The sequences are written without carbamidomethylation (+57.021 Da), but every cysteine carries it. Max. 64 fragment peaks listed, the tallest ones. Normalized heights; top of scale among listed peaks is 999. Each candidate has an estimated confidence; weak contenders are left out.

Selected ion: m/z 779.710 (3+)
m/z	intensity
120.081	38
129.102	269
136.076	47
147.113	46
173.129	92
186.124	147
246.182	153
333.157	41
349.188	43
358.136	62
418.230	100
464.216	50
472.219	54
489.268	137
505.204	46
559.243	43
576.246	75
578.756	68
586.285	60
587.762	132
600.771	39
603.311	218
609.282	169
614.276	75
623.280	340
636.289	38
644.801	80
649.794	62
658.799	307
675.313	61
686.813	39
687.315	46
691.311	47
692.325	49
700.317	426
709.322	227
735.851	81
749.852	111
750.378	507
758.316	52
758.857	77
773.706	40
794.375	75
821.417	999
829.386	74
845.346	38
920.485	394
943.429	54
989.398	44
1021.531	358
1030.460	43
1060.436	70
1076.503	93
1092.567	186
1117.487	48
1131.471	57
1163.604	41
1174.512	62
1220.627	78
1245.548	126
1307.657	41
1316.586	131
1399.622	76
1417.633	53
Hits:
* GKYDLDHNSSGAATVAFNAGDVK - confident
Mods: none
Explained intensity: 86%
From protein: Outer envelope pore protein 24, chloroplastic (OEP24, O49929)
Species: Pisum sativum
Residues the ladder does not order: G1-K2, L5-D6, G20-D21
Annotated peaks:
120.081	38	F immonium
129.102	269	y1-H2O
136.076	47	Y immonium
147.113	46	y1
173.129	92	unassigned
186.124	147	b2
246.182	153	y2
333.157	41	internal AFN
349.188	43	b3
358.136	62	internal NAGD
418.230	100	y4
464.216	50	b4
472.219	54	b8++
489.268	137	y5
505.204	46	unassigned
559.243	43	unassigned
576.246	75	unassigned
578.756	68	b11-H2O++
586.285	60	y6-NH3
587.762	132	b11++
600.771	39	unassigned
603.311	218	y6
609.282	169	unassigned
614.276	75	b12-H2O++
623.280	340	b12++
636.289	38	unassigned
644.801	80	unassigned
649.794	62	b13-H2O++
658.799	307	b13++
675.313	61	unassigned
686.813	39	unassigned
687.315	46	unassigned
691.311	47	unassigned
692.325	49	b6
700.317	426	b14-H2O++
709.322	227	b14++
735.851	81	unassigned
749.852	111	b15-H2O++
750.378	507	y7
758.316	52	unassigned
758.857	77	b15++
773.706	40	p-H2O+++
794.375	75	b16++
821.417	999	y8
829.386	74	b7
845.346	38	unassigned
920.485	394	y9
943.429	54	b8
989.398	44	unassigned
1021.531	358	y10
1030.460	43	b9
1060.436	70	unassigned
1076.503	93	y21++
1092.567	186	y11
1117.487	48	b10
1131.471	57	unassigned
1163.604	41	y12
1174.512	62	b11
1220.627	78	y13
1245.548	126	b12
1307.657	41	y14
1316.586	131	b13
1399.622	76	b14-H2O
1417.633	53	b14

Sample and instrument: Source species: Lathyrus oleraceus. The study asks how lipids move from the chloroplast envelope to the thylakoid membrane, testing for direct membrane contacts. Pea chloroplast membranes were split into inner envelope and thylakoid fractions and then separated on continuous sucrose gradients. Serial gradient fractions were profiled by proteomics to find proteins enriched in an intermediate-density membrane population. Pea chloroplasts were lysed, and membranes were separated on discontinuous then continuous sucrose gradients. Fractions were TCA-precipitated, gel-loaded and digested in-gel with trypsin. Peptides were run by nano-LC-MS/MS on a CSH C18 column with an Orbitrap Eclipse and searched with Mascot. The sample was digested using trypsin. Mass spectrometer used: Orbitrap Eclipse.